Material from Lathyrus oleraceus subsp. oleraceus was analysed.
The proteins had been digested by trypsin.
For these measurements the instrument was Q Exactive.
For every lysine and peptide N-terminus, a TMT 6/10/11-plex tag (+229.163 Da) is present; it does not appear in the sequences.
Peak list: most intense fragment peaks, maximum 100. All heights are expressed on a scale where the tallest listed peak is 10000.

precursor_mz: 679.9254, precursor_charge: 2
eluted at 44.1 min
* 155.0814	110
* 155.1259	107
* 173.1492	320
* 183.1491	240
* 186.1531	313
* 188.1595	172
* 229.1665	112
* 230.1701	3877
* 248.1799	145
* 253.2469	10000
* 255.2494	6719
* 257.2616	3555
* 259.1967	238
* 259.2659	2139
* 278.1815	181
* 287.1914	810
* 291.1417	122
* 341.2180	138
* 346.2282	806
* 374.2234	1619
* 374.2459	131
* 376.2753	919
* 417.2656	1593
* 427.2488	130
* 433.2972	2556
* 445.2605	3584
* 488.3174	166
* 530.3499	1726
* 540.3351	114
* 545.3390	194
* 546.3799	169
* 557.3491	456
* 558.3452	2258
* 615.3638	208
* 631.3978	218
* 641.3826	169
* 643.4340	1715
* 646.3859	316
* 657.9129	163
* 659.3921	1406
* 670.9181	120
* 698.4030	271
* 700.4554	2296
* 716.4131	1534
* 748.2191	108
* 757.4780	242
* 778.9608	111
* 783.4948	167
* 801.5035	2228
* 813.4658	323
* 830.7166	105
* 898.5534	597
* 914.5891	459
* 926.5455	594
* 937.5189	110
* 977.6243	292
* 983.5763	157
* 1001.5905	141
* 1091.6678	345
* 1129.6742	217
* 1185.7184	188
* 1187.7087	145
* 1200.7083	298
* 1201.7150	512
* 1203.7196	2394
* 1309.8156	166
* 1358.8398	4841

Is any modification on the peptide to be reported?
Negative.

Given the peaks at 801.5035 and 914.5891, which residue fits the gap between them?
The observed gap, 113.0856, agrees with the residue mass of leucine or isoleucine (L/I), 113.0841.

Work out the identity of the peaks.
{"376.2753": "y1 +K", "433.2972": "y2 +G", "546.3799": "y3 +I", "643.4340": "y4 +P", "700.4554": "y5 +G", "801.5035": "y6 +T", "914.5891": "y7 +I", "287.1914": "b1 +G", "374.2234": "b2 +S", "445.2605": "b3 +A", "558.3452": "b4 +I", "659.3921": "b5 +T", "716.4131": "b6 +G", "813.4658": "b7 +P", "926.5455": "b8 +I", "983.5763": "b9 +G", "783.4948": "y6-H2O", "427.2488": "b3-H2O", "540.3351": "b4-H2O", "641.3826": "b5-H2O", "698.4030": "b6-H2O", "259.1967": "a1", "346.2282": "a2", "417.2656": "a3", "530.3499": "a4", "631.3978": "a5", "898.5534": "a8", "670.9181": "parent-H2O 2+", "1358.8398": "parent", "230.1701": "cleaved tag"}

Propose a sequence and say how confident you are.
GSAITGPIGK
Confidence: 0.99

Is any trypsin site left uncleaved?
Zero.